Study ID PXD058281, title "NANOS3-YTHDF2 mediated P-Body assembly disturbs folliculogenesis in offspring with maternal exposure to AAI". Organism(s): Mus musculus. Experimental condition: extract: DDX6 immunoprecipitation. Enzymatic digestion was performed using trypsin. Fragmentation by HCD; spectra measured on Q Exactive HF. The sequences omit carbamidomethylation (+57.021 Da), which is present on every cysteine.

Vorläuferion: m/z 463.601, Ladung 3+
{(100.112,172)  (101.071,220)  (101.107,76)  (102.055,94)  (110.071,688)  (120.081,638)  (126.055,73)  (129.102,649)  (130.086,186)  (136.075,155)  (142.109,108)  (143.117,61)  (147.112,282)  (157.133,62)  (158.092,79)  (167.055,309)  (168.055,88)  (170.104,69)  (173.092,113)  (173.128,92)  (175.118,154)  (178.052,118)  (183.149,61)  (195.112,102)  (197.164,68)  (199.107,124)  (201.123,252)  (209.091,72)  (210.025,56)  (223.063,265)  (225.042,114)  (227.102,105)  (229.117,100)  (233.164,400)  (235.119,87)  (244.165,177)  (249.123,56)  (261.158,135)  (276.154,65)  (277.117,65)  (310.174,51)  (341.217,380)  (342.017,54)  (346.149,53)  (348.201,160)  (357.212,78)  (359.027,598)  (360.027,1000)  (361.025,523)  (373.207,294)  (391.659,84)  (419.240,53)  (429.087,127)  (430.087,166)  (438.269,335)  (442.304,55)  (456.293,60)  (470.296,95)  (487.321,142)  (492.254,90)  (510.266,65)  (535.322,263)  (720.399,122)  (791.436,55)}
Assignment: KLDIQAPLHPEK, probability 99%
Modifications: none | Elemental formula: C63H105N17O18 | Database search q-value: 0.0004 | Protein: Mitochondrial disaggregase (Clpb, Q60649) | Taxon: Mus musculus | Residues whose order the peaks leave open: K1-D3, P7-L8
Matched peaks:
mz,ion
147.11,y1+
276.15,y2+
373.21,y3+
510.27,y4+
720.40,y6+
791.44,y7+
357.21,b3+
470.30,b4+
129.10,y1-H2O+
130.09,y1-NH3+
492.25,y4-H2O+
170.10,b3-H2O++
101.11,a1+
101.07,Q immonium
102.06,E immonium
110.07,H immonium